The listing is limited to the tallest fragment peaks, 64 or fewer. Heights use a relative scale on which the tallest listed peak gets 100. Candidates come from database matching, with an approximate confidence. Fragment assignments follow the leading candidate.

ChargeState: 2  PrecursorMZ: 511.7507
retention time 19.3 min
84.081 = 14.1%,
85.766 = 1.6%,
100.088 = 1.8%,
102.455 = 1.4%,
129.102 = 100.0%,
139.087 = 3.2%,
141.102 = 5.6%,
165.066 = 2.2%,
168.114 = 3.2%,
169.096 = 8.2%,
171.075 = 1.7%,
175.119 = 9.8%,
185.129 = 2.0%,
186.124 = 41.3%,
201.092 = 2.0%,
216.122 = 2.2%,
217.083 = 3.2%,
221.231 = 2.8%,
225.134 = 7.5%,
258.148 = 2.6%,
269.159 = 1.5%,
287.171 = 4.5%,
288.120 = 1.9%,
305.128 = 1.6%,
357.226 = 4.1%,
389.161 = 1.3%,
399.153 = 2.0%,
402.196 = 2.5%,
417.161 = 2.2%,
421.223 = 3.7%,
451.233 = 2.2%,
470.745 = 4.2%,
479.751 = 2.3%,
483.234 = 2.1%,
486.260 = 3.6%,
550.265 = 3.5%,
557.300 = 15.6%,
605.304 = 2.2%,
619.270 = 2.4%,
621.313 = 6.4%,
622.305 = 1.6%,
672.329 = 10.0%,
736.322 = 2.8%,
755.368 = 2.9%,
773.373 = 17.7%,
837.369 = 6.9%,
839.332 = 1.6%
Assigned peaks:
* 84.08 = imm K-NH3
* 168.11 = b2-H2O
* 169.10 = b2-NH3
* 175.12 = y1
* 186.12 = b2
* 269.16 = b3-H2O
* 287.17 = b3
* 288.12 = int. TDA
* 305.13 = y2-NH3
* 357.23 = y3-CH4SO
* 402.20 = b4
* 417.16 = int. TDAE
* 421.22 = y3
* 479.75 = precursor-CH4SO++
* 483.23 = y8++
* 550.27 = y4
* 557.30 = y5-CH4SO
* 621.31 = y5
* 672.33 = y6-CH4SO
* 736.32 = y6
* 773.37 = y7-CH4SO
* 837.37 = y7
Putative peptide: GKTDAEVM(+15.99)R (prob. 99%)
Mass error: +0.6 ppm; Share of listed intensity explained: 50%; Bonds covered: 7 of 8; Source protein: Glutamate dehydrogenase (gdhA, A0A0H2ZR49); Location: 138-146; Order not fixed by the main ion series: V7-M8

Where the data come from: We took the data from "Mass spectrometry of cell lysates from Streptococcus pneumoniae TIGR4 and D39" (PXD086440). The study's record names Streptococcus pneumoniae TIGR4 and Streptococcus pneumoniae D39. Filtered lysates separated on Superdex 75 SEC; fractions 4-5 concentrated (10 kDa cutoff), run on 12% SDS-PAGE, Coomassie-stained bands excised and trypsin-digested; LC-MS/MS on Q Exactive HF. Conditions of this sample: strain: D39; genotype: wild type; material: cell lysate; extract: size-exclusion fractions 4-5, >10 kDa, SDS-PAGE band. Peptides were generated by digestion with trypsin. Measured on Q Exactive HF.